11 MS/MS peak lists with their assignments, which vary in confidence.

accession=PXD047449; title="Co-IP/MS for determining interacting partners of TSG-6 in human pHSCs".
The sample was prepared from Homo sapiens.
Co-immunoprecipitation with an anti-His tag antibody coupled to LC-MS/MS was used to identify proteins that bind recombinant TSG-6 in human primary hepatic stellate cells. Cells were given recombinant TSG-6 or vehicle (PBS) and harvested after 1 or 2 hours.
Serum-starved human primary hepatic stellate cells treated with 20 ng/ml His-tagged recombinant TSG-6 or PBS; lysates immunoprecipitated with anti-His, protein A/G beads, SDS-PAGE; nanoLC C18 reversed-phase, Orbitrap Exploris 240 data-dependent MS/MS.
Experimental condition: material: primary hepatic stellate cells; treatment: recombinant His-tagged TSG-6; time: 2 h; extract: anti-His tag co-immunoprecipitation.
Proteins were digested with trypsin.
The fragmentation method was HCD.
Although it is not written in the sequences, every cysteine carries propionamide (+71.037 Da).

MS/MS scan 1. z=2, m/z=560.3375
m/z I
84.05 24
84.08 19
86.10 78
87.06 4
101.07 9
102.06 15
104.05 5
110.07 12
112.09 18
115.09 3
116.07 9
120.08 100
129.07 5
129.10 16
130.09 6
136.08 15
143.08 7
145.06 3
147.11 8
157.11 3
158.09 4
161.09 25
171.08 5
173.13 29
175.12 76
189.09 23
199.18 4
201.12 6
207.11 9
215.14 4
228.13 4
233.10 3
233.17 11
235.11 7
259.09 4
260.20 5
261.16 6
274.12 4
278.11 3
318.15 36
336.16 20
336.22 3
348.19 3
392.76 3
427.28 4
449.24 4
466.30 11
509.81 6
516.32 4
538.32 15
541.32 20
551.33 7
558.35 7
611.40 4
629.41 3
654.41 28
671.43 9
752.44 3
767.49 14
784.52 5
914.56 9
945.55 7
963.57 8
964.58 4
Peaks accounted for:
175.12	y1
558.35	y4
671.43	y5
336.22	y5²⁺
784.52	y6
392.76	y6²⁺
466.30	y7²⁺
509.81	y8²⁺
189.09	b2
336.16	b3
449.24	b4
945.55	b8
157.11	y1-H2O
158.09	y1-NH3
427.28	y3-NH3
541.32	y4-NH3
654.41	y5-NH3
767.49	y6-NH3
914.56	y7-NH3
171.08	b2-H2O
318.15	b3-H2O
161.09	a2
551.33	parent-H2O²⁺
207.11	SF-CO internal
228.13	LN internal
233.17	FL-CO internal
235.11	SF internal
261.16	FL internal
348.19	SFL internal
86.10	L/I immonium
87.06	N immonium
112.09	R-NH3 immonium
120.08	F immonium
Possible identities: {"TSFLLNLRR": 0.99}
Chemical formula: C50H86N16O13

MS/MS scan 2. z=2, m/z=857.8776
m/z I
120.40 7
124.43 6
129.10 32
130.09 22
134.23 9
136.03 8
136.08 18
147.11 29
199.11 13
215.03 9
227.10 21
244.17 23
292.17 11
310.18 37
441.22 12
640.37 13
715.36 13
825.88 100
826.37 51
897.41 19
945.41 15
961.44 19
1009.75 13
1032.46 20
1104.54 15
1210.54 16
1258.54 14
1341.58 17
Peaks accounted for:
147.11	y1
310.18	y2
715.36	b6
945.41	b8
1032.46	b9
1258.54	b11
129.10	y1-H2O
130.09	y1-NH3
292.17	y2-H2O
1341.58	b12-CH4SO
825.88	parent-CH4SO²⁺
136.08	Y immonium
Possible identities: {"RNMVVDDDSPEM[Oxidation]YK": 0.90}
Chemical formula: C70H111N19O27S2

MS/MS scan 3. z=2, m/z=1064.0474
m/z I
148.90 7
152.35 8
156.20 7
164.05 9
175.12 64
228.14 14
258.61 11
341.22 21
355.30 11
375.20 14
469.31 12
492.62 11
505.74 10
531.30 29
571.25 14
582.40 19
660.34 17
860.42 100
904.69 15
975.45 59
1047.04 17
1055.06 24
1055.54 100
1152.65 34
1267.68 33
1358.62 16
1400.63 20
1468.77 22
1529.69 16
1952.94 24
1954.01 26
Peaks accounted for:
175.12	y1
375.20	y3
531.30	y4
660.34	y5
860.42	y7
975.45	y8
469.31	b4
582.40	b5
1152.65	b10
1267.68	b11
1055.54	parent-NH3²⁺
228.14	QV internal
341.22	IQV internal
Possible identities: {"KIQVLQQQADDAEERAER": 0.90}
Chemical formula: C87H147N29O33

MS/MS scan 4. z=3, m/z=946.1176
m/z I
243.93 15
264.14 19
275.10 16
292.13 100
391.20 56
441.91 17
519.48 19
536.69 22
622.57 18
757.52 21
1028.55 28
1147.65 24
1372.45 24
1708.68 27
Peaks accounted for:
1028.55	y8
292.13	b2
391.20	b3
275.10	b2-NH3
264.14	a2
Possible identities: {"YQVLDGEMYPPSVEEAPVLM[Oxidation]HYPR": 0.30, "YQVLDGEM[Oxidation]YPPSVEEAPVLMHYPR": 0.25}
Positional isomers that this scan does not fully resolve.

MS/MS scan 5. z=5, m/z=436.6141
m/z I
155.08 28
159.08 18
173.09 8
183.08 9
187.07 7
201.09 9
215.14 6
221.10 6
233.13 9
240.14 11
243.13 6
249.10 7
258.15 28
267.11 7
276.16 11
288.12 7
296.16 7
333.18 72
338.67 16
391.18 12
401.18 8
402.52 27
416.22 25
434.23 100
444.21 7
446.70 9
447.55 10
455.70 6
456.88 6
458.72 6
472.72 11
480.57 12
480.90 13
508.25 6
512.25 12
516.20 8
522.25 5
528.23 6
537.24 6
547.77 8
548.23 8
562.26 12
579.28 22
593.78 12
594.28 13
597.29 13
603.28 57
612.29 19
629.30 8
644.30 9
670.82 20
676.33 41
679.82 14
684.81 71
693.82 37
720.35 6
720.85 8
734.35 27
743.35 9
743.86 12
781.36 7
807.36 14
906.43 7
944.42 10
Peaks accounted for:
276.16	y2
333.18	y3
434.23	y4
597.29	y5
201.09	b2
612.29	b10²⁺
693.82	b11²⁺
743.35	b12²⁺
258.15	y2-H2O
416.22	y4-H2O
579.28	y5-H2O
676.33	y6-H2O
338.67	y6-H2O²⁺
183.08	b2-H2O
296.16	b3-H2O
562.26	b5-H2O
603.28	b10-H2O²⁺
684.81	b11-H2O²⁺
734.35	b12-H2O²⁺
173.09	a2
159.08	TG internal
187.07	GE internal
215.14	LE-CO internal
243.13	LE internal
249.10	EH-H2O internal
267.11	EH internal
288.12	TGE internal
401.18	DRE internal
516.20	DRED internal
548.23	PYTGE internal
743.86	b12²⁺+i
Possible identities: {"EALEHKDREDYVPYTGEK": 0.90}
Chemical formula: C95H143N25O34

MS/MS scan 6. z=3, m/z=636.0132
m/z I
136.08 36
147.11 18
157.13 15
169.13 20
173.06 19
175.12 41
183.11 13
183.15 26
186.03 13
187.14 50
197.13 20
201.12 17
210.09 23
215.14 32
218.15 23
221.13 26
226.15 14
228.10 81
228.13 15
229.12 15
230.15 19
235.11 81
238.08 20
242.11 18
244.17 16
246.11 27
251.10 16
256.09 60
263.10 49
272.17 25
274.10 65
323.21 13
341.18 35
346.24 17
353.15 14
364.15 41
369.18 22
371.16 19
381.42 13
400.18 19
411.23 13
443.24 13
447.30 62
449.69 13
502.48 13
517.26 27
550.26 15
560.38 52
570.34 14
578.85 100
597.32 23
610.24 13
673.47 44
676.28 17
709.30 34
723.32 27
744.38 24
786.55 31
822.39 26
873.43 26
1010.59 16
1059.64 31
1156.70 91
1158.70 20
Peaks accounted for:
147.11	y1
218.15	y2
346.24	y3
447.30	y4
560.38	y5
673.47	y6
786.55	y7
1059.64	y10
1156.70	y11
578.85	y11²⁺
173.06	b2
274.10	b3
201.12	y2-NH3
570.34	y11-NH3²⁺
256.09	b3-H2O
369.18	b4-H2O
246.11	a3
242.11	PGS internal
364.15	DFT internal
371.16	PGSE internal
597.32	PGSELL internal
Possible identities: {"DGTIDFTPGSELLITKAK": 0.99}
Chemical formula: C85H140N20O29

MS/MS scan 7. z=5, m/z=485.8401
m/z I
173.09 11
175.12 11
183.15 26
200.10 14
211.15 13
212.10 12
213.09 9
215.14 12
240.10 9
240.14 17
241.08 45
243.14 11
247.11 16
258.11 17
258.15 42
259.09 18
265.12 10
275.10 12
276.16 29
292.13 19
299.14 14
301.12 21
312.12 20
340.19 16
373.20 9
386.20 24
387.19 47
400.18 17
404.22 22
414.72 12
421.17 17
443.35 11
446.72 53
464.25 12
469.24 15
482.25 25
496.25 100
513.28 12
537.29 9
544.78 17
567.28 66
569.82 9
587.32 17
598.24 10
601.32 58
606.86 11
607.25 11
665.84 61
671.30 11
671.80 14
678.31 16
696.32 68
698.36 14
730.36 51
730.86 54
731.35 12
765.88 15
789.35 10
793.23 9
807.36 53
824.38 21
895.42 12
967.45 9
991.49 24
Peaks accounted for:
276.16	y2
404.22	y3
567.28	y4
696.32	y5
824.38	y6
895.42	y7
537.29	b4
373.20	b6²⁺
446.72	b7²⁺
991.49	b8
496.25	b8²⁺
544.78	b9²⁺
601.32	b10²⁺
665.84	b11²⁺
730.36	b12²⁺
765.88	b13²⁺
258.15	y2-H2O
386.20	y3-H2O
387.19	y3-NH3
678.31	y5-H2O
807.36	y6-NH3
183.15	PL-CO internal
200.10	AQ internal
211.15	PL internal
215.14	LE-CO internal
240.10	QE-H2O internal
241.08	EE-H2O internal
243.14	LE internal
258.11	QE internal
259.09	EE internal
292.13	YQ internal
340.19	PLE internal
400.18	EAAQ internal
421.17	QEY internal
730.86	b12²⁺+i
Possible identities: {"KHRDHAM[Oxidation]VPLEEAAQEYQEK": 0.99}
Chemical formula: C103H161N31O35S

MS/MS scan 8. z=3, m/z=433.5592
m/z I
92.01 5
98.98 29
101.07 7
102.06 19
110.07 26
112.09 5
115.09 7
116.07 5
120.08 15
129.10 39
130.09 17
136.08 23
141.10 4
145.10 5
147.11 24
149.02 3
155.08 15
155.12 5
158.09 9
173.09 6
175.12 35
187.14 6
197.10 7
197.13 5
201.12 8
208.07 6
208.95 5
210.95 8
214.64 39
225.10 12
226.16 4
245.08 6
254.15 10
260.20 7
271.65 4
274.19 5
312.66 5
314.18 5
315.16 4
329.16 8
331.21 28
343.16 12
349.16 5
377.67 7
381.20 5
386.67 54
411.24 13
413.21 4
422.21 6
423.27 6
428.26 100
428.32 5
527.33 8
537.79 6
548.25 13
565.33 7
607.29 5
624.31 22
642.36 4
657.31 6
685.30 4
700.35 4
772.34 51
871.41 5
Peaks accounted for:
175.12	y1
274.19	y2
331.21	y3
428.26	y4
214.64	y4²⁺
527.33	y5
642.36	y6
537.79	y9²⁺
225.10	b2
381.20	b3
657.31	b5
329.16	b5²⁺
772.34	b6
386.67	b6²⁺
871.41	b7
158.09	y1-NH3
314.18	y3-NH3
411.24	y4-NH3
377.67	b6-H2O²⁺
197.10	a2
155.08	PG internal
197.13	VP internal
245.08	ED internal
254.15	VPG internal
548.25	RFED internal
102.06	E immonium
110.07	H immonium
112.09	R-NH3 immonium
120.08	F immonium
Possible identities: {"SHRFEDVPGVR": 0.99}
Chemical formula: C56H87N19O17

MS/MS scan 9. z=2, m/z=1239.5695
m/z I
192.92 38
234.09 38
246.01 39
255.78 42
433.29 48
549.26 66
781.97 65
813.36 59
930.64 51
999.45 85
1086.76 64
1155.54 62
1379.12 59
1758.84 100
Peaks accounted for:
549.26	y5
813.36	y7
999.45	y8
1155.54	y10
Possible identities: {"AFKQYANDNGVDGVWTYDDATK": 0.60}

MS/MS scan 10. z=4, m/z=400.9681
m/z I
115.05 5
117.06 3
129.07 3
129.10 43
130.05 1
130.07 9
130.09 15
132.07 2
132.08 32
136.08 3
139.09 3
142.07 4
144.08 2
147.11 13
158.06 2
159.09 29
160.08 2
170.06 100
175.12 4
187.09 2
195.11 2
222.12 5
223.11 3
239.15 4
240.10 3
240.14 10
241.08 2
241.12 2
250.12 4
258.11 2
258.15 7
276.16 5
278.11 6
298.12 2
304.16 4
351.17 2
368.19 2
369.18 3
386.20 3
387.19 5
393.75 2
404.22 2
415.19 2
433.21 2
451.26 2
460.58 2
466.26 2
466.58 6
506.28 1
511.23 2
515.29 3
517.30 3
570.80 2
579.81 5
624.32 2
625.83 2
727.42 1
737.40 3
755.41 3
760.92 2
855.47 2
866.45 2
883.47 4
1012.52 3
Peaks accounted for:
147.11	y1
276.16	y2
404.22	y3
517.30	y4
393.75	y6²⁺
451.26	y7²⁺
515.29	y8²⁺
579.81	y9²⁺
222.12	b3²⁺
129.10	y1-H2O
130.09	y1-NH3
258.15	y2-H2O
386.20	y3-H2O
387.19	y3-NH3
506.28	y8-H2O²⁺
570.80	y9-H2O²⁺
298.12	b2-NH3
159.09	W immonium
Possible identities: {"WQKEQDRLLQEK": 0.99}
Chemical formula: C70H113N21O22

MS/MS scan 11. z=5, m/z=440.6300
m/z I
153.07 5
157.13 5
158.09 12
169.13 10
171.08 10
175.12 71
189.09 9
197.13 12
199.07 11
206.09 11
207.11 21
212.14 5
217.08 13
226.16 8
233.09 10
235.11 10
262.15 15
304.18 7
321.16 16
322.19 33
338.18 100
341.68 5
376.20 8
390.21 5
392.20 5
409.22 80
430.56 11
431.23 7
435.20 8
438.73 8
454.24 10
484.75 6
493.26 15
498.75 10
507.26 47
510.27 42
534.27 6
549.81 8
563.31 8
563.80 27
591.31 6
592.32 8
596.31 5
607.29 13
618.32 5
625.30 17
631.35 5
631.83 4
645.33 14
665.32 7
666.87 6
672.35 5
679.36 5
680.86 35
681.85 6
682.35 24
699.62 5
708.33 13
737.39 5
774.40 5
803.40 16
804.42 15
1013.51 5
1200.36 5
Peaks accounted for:
175.12	y1
338.18	y2
409.22	y3
510.27	y4
625.30	y5
682.35	b5
341.68	b5²⁺
390.21	b6²⁺
438.73	b7²⁺
1013.51	b8
507.26	b8²⁺
563.80	b9²⁺
376.20	b9³⁺
645.33	b10²⁺
430.56	b10³⁺
680.86	b11²⁺
454.24	b11³⁺
737.39	b12²⁺
158.09	y1-NH3
321.16	y2-NH3
392.20	y3-NH3
607.29	y5-H2O
708.33	y6-H2O
534.27	b4-NH3
665.32	b5-NH3
498.75	b8-NH3²⁺
672.35	b11-NH3²⁺
189.09	TD-CO internal
199.07	TD-H2O internal
207.11	YA-CO internal
217.08	TD internal
235.11	YA internal
679.36	PPHIYA internal
Possible identities: {"KRHEMPPHIYAITDTAYR": 0.99}
Chemical formula: C98H151N29O27S